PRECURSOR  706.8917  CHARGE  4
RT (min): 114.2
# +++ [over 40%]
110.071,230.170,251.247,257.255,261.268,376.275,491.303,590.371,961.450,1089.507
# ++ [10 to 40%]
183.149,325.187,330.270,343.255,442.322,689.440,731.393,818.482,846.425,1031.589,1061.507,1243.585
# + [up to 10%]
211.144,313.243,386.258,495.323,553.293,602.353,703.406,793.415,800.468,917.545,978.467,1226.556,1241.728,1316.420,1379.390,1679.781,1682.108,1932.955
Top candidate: [+229.1629]-IVC[+57.0215]EDDQHK[+229.1629]PINVEVVDK[+229.1629] (prob. 99%)
Molecular formula: C115[13C]12H209N28[15N]3O38S
Monoisotopic mass: 2823.5409 Da
Explained intensity: 74%
Bonds covered: 16 of 17
Identified fragments:
- y1, 376.275
- y2, 491.303
- y3, 590.371
- y4, 689.440
- y5, 818.482
- y6, 917.545
- y7, 1031.589
- y9, 1241.728
- b1, 343.255
- b2, 442.322
- b3, 602.353
- b4, 731.393
- b5, 846.425
- b6, 961.450
- b7, 1089.507
- b8, 1226.556
- y5-H2O, 800.468
- a7, 1061.507
- int PI-CO, 183.149
- int PI, 211.144
- int PIN, 325.187
- int HK[+229.1629], 495.323
- int PINVE, 553.293
- H immonium, 110.071
- cleaved tag, 230.170

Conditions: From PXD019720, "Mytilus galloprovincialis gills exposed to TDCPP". The sample was obtained from Mytilus galloprovincialis. Sample conditions: run type: fraction series; material: gills; mixed conditions: control, solvent control (acetone) and TDCPP 10 µg/L at 7 and 28 days; extract: high pH reversed-phase peptide fraction; fraction: fraction 4. The digestion used trypsin. Mass spectrometer: LTQ Orbitrap Elite.